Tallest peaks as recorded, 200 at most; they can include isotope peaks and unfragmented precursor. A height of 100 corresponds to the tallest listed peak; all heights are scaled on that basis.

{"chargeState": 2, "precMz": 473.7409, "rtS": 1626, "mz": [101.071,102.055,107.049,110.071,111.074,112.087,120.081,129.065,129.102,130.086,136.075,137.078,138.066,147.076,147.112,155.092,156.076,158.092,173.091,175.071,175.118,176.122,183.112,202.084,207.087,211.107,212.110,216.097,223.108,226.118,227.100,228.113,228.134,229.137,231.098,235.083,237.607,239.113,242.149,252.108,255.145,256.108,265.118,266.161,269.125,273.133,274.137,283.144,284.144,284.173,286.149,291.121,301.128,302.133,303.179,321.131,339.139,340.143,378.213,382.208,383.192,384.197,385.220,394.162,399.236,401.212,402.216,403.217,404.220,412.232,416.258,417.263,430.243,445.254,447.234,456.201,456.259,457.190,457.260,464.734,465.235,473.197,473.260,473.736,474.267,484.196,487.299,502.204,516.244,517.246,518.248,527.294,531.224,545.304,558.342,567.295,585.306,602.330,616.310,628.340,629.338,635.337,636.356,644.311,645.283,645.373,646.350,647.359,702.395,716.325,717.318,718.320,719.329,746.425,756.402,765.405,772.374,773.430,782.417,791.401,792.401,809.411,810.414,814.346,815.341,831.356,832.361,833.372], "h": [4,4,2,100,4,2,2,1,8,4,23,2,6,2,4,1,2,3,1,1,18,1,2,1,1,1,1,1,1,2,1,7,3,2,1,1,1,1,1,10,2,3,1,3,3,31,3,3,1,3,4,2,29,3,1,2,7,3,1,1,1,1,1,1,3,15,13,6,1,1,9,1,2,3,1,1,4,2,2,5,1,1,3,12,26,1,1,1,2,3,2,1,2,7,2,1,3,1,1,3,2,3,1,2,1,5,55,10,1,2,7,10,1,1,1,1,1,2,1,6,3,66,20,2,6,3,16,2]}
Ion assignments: 101.071 Imm-Q, 102.055 Imm-E, 110.071 Imm-H, 111.074 Imm-H M+1, 112.087 Imm-R-NH3, 136.075 Imm-Y, 137.078 Imm-Y M+1, 158.092 y1-NH3, 175.118 y1, 176.122 y1 M+1, 231.098 int. TE, 242.149 int. LQ, 265.118 int. YT, 273.133 a2, 274.137 a2 M+1, 286.149 y2-NH3, 301.128 b2, 302.133 b2 M+1, 303.179 y2, 394.162 int. YTE, 399.236 y3-NH3, 416.258 y3, 417.263 y3 M+1, 464.734 prec-H2O++, 465.235 prec-H2O++ M+1, 473.736 prec++, 527.294 y4-H2O, 531.224 b4, 545.304 y4, 628.340 y5-H2O, 629.338 y5-H2O M+1, 646.350 y5, 647.359 y5 M+1, 791.401 y6-H2O, 792.401 y6-H2O M+1, 809.411 y6, 810.414 y6 M+1
Call: HYTELQR - very high, 99%
PTMs: none; Molecular formula: C41H63N13O13; Precursor mass error: +0.4 ppm; Explained intensity: 62%; Source protein: Lytic murein transglycosylase, putative (VC_1956, Q9KQP2); Position in protein: 95-101; Taxon: Vibrio cholerae; Residues whose order the peaks leave open: none

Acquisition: The biological material was derived from Vibrio cholerae O1 biovar El Tor str. N16961. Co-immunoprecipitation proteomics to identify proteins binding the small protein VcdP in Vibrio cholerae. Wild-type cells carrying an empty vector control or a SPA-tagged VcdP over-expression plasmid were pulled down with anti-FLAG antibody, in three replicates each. The sample: material: cell lysate immunoprecipitate; genotype: wild type with SPA-tagged vcdP over-expression plasmid; treatment: anti-FLAG pull-down; medium: LB; time: mid-log phase. Digestion: trypsin. Instrument: Q Exactive Plus; fragmentation: HCD.